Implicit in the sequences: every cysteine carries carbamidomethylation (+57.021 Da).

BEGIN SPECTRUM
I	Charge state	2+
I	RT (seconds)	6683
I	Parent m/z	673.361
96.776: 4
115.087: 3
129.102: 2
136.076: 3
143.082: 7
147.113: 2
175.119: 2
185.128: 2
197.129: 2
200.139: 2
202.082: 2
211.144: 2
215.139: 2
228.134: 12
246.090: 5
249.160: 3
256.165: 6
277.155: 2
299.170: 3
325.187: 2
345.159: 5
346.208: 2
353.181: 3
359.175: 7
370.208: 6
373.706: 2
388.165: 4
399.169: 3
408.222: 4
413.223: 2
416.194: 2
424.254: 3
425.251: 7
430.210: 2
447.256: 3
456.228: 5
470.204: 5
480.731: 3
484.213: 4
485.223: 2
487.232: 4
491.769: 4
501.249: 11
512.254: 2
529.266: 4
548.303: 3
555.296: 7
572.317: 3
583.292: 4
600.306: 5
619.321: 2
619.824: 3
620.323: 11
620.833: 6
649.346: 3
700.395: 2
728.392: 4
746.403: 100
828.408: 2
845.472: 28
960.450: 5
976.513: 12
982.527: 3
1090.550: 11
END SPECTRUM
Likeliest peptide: AALNMVPTTTGAAK (prob. 99%)
Mods: none | Elemental formula: C57H100N16O19S | Theoretical neutral mass: 1344.7071 Da | Intensity explained: 66% | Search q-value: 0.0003 | Measured neutral mass: 1344.707 Da | Residues the ladder does not order: G11-A13
What each peak is: 147.113 = y(1), 346.208 = y(4), 447.256 = y(5), 548.303 = y(6), 649.346 = y(7), 746.403 = y(8), 373.706 = y(8) 2+, 845.472 = y(9), 976.513 = y(10), 1090.550 = y(11), 143.082 = b(2), 256.165 = b(3), 370.208 = b(4), 501.249 = b(5), 129.102 = y(1)-H2O, 200.139 = y(2)-H2O, 728.392 = y(8)-H2O, 353.181 = b(4)-NH3, 583.292 = b(6)-NH3, 115.087 = a(2), 185.128 = AL internal, 197.129 = VP internal, 228.134 = LN internal, 246.090 = NM internal, 299.170 = ALN internal, 345.159 = NMV internal, 359.175 = LNM internal, 430.210 = ALNM internal

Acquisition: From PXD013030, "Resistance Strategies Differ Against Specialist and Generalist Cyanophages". The sample was digested using trypsin. Acquisition: HCD on Q Exactive.